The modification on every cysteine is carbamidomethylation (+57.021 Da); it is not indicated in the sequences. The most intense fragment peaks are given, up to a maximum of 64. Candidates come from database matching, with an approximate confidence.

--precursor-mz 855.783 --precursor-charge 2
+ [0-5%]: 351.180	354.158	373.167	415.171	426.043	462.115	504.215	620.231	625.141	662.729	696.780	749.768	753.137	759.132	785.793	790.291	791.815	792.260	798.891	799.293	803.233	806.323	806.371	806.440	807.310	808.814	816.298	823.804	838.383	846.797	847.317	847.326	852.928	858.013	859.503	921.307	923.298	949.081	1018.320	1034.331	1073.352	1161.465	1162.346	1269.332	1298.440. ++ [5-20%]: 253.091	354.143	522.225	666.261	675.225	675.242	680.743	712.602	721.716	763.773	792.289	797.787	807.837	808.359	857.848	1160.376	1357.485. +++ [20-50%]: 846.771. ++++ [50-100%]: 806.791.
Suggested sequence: DHTVS[Phospho]GDEDY[Phospho]CPR
Assignment confidence: 98%
PTMs: phosphorylation on S5 and phosphorylation on Y10 | Formula: C62H93N19O32P2S | Calculated mass: 1709.5430 Da | Bond coverage: 6 of 12 | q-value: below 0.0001 | Protein: Tyrosine-protein kinase BAZ1B (BAZ1B, Q9UIG0) | Position in protein: 943-955 | Organism: Homo sapiens | Residues the ladder does not order: D1-H2, V4-G6, Y10-R13
Ions assigned: b2 = 253.091, b3 = 354.143, y3-NH3 = 415.171, b5-H3PO4 = 522.225, y4 = 675.225, y11-H3PO4^2 = 680.743, b7 = 792.260, precursor-H3PO4^2 = 806.791, precursor-H2O^2 = 846.771, b8 = 921.307, b9-H2O = 1018.320, y7 = 1034.331, y8-H2O = 1073.352, y9-H3PO4 = 1160.376

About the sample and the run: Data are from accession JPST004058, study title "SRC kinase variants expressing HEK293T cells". The analysed material came from Homo sapiens. Sample details: strain: HEK293T; material: cell lysate; extract: TiO2 phosphopeptide enrichment. Proteins were cut into peptides with trypsin.